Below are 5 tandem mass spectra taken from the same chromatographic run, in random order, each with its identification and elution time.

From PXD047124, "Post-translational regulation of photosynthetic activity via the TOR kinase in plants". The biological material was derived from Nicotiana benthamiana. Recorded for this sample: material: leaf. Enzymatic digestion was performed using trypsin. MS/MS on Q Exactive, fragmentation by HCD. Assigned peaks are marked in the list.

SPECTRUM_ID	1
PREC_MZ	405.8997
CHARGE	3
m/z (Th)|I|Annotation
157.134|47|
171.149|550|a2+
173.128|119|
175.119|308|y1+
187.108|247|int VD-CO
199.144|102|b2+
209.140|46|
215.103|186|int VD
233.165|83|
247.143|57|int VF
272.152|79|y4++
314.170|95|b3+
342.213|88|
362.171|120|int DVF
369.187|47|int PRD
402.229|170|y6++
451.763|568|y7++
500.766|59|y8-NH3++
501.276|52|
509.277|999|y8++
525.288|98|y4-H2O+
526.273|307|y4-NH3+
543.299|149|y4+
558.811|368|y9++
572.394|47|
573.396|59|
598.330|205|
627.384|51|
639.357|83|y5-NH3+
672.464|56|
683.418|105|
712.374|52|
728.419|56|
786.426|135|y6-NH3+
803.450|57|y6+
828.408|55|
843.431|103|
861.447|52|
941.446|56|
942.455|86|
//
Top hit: VVDVFIPRDR
Confidence in the match: secure
Recorded at 23.5 min

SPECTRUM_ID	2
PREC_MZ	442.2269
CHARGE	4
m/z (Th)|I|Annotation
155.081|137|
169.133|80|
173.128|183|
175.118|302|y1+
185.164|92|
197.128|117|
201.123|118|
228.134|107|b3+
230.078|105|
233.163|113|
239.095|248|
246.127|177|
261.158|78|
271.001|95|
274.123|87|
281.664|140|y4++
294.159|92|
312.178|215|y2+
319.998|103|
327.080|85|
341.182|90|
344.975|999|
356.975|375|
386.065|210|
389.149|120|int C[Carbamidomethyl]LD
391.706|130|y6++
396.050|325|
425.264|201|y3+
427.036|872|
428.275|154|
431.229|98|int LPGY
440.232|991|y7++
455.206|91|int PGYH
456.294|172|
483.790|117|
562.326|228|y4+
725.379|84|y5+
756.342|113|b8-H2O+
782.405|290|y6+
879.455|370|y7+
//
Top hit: GAVC[Carbamidomethyl]LDGTLPGYHIHR
Confidence in the match: secure
Recorded at 31.3 min

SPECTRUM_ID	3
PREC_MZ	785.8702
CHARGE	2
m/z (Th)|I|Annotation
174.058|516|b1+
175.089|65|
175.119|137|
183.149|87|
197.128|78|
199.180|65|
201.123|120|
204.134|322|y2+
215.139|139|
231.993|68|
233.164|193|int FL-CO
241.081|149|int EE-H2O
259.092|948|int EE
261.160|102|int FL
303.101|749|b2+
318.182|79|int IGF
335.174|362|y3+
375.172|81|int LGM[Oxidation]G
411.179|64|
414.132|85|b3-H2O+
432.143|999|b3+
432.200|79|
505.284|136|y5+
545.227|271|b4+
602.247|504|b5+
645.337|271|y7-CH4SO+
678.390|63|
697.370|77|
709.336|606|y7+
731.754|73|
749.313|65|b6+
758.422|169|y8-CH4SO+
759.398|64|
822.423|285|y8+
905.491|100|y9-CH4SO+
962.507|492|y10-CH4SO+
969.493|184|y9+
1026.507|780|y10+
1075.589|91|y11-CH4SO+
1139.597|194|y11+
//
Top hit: [Acetyl]-MEEIGFLGM[Oxidation]GIMGK
Confidence in the match: secure
Recorded at 52.4 min

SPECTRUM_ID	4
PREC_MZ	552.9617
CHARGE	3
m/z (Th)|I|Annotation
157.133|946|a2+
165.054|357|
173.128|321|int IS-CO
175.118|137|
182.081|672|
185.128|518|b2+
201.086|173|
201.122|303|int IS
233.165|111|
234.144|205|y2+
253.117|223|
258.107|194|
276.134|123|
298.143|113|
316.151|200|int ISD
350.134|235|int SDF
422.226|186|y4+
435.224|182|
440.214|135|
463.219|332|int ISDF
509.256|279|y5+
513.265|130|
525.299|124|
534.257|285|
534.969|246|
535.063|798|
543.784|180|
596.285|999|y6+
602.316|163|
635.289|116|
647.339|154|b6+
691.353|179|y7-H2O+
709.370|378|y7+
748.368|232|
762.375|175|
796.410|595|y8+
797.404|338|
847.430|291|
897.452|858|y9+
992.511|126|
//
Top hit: AIISDFITSLSSSTSK
Confidence in the match: secure
Recorded at 44.0 min

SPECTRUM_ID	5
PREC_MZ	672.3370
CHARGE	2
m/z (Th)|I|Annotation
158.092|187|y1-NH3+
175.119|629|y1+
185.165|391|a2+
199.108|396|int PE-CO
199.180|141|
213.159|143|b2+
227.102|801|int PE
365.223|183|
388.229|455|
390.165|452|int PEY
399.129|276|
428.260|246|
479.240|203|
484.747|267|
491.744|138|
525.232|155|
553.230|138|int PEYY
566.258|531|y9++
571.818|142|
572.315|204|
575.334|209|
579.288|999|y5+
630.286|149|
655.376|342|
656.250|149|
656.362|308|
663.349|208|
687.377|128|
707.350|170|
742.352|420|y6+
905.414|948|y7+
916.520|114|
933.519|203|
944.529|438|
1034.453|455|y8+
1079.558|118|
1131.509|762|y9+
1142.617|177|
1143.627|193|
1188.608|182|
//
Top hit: IVPEYYPYGSR
Confidence in the match: secure
Recorded at 24.6 min